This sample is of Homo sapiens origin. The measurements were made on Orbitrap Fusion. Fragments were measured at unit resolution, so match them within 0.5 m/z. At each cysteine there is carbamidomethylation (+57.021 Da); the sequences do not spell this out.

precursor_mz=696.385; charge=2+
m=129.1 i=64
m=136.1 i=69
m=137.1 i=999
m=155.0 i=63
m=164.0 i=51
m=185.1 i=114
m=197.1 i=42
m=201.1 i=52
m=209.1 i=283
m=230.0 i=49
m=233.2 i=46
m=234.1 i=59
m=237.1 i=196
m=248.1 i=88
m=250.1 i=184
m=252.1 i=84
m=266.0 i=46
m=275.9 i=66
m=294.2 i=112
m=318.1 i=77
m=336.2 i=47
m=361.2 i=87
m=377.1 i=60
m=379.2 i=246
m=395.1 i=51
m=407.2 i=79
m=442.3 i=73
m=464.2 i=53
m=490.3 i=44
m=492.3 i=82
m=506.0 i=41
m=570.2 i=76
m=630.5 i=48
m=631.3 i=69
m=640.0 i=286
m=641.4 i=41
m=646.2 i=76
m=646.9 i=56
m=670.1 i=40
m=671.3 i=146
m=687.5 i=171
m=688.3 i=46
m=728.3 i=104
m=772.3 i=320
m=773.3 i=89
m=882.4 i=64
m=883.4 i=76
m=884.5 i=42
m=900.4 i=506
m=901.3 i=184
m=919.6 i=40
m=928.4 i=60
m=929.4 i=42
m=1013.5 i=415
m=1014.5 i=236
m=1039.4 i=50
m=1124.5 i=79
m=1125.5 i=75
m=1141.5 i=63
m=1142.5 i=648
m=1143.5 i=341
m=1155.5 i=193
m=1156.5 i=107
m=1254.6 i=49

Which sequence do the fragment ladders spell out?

Precursor record: m/z 696.385 | charge 2+ | neutral mass 1390.755 Da.

y ions, from the C-terminus, starting at water plus a proton (19.018):
y ion 185.1: +166.1 = residues left unassigned
y ion 442.3: +257.2 = a gap that fits A + W, or C(+57.02) + P, or E + K/Q, or R + T (order open)
y ion 570.2: +127.9 = K/Q
y ion 671.3: +101.1 = T
y ion 772.3: +101.0 = T
y ion 900.4: +128.1 = K/Q
y ion 1013.5: +113.1 = L/I
y ion 1142.5: +129.0 = E
Subtracting the last y ion from MH+: 249.3 = residues left unassigned

The b series is read from the N-terminus and starts from a proton (1.007):
b ion 250.1: +249.1 = residues left unassigned
b ion 379.2: +129.1 = E
b ion 492.3: +113.1 = L/I

What the steps support is [gap 249.1]EL(K/Q)TT(K/Q)[gap 257.2][gap 166.1]; they leave the rest open. Read L as L or I.

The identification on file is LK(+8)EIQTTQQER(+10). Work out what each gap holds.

Gap 249.1 -> LK(+8) (249.193)
Gap 257.2 -> QE (257.101)
Gap 166.1 -> R(+10) (166.109)
Its calculated mass is 1390.754 Da, and the precursor gives 1390.755.

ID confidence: very strong, 99%
Fragment assignments:
185.1	y1
442.3	y3
570.2	y4
671.3	y5
336.2	y5++
772.3	y6
900.4	y7
1013.5	y8
1142.5	y9
640.0	y10++
250.1	b2
379.2	b3
492.3	b4
882.4	y7-H2O
883.4	y7-NH3
1124.5	y9-H2O
233.2	b2-NH3
361.2	b3-H2O
464.2	a4
687.5	parent-H2O++
773.3	y6 13C
884.5	y7-NH3 13C
901.3	y7 13C
1014.5	y8 13C
1143.5	y9 13C